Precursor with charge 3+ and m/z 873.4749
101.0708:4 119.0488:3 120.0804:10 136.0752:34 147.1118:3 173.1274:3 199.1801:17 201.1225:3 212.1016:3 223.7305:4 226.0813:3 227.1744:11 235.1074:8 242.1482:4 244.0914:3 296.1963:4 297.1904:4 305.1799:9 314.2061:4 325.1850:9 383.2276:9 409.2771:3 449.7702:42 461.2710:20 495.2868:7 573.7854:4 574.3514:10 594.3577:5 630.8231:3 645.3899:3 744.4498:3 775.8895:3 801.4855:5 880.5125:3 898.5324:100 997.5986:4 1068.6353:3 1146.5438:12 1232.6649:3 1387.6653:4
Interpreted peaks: 101.0708 = immonium Q, 120.0804 = immonium F, 136.0752 = immonium Y, 147.1118 = y1, 173.1274 = IS-CO internal, 199.1801 = a2, 201.1225 = IS internal, 212.1016 = PGG internal, 226.0813 = EN-H2O internal, 227.1744 = b2, 235.1074 = YA internal, 242.1482 = LQ internal, 244.0914 = EN internal, 296.1963 = b3-H2O, 305.1799 = y3, 314.2061 = b3, 325.1850 = AVPG internal, 409.2771 = b4-H2O, 449.7702 = y10^2, 461.2710 = y5, 495.2868 = PGGLIG internal, 574.3514 = b5, 645.3899 = b6, 744.4498 = y8, 801.4855 = y9, 880.5125 = y10-H2O, 898.5324 = y10, 997.5986 = y11, 1068.6353 = y12
Possible peptides:
* IISLFAEENELQYAVPGGLIGVGTK, high
Modifications: none
Formula: C120H192N28O37
Monoisotopic mass: 2617.4003 Da
Cleavages seen: 12 of 24
From protein: Eukaryotic translation initiation factor 2 subunit 3 (eif2s3, Q54XD8)
Species: Dictyostelium discoideum

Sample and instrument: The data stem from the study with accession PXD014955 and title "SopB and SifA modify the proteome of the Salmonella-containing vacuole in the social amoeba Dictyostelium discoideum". The study's record names Dictyostelium discoideum and Salmonella enterica subsp. enterica serovar Typhimurium str. 14028S. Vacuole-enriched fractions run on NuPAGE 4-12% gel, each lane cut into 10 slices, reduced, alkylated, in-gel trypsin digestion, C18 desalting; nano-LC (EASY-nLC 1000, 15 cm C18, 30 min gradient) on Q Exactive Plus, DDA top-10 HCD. The sample: fraction: gel slice 7. The enzyme used for digestion was trypsin. Ions fragmented via HCD.